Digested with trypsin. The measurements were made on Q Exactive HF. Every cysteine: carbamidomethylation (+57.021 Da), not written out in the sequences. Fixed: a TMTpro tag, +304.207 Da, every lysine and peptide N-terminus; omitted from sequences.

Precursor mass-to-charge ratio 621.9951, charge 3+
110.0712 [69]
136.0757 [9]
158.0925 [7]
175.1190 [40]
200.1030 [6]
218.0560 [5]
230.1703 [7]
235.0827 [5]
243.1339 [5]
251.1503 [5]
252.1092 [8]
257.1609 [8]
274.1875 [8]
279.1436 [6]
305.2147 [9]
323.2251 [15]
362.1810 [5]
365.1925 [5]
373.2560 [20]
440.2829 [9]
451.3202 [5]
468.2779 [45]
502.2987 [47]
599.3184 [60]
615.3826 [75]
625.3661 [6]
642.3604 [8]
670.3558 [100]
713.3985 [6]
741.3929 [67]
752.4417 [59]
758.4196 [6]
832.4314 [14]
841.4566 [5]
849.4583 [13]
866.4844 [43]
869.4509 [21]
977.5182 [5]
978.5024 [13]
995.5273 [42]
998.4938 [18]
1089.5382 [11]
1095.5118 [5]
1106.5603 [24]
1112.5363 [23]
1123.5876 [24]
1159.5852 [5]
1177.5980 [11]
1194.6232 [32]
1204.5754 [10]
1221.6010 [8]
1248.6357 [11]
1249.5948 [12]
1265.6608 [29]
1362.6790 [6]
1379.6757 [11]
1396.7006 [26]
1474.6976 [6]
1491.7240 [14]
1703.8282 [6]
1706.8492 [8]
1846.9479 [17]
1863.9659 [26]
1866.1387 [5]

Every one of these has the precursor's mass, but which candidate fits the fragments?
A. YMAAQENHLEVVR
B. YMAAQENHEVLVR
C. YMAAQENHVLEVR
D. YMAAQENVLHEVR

YMAAQENHLEVVR, choice A.

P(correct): 0.99
Fragment matches:
immonium H	110.0712
immonium Y	136.0757
y1-NH3	158.0925
y1	175.1190
int. AQ	200.1030
int. LE	243.1339
int. HL	251.1503
int. NH	252.1092
y2-NH3	257.1609
y2	274.1875
whole tag	305.2147
int. NHL	365.1925
y3	373.2560
a1	440.2829
b1	468.2779
y4	502.2987
b2	599.3184
y5	615.3826
a3	642.3604
b3	670.3558
a4	713.3985
b4	741.3929
y6	752.4417
a5	841.4566
y7-NH3	849.4583
y7	866.4844
b5	869.4509
y8-H2O	977.5182
y8-NH3	978.5024
y8	995.5273
b6	998.4938
b7-NH3	1095.5118
y9-NH3	1106.5603
b7	1112.5363
y9	1123.5876
y10-NH3	1177.5980
y10	1194.6232
a8	1221.6010
y11-NH3	1248.6357
b8	1249.5948
y11	1265.6608
b9	1362.6790
y12-NH3	1379.6757
y12	1396.7006
b10-NH3	1474.6976
b10	1491.7240
parent	1863.9659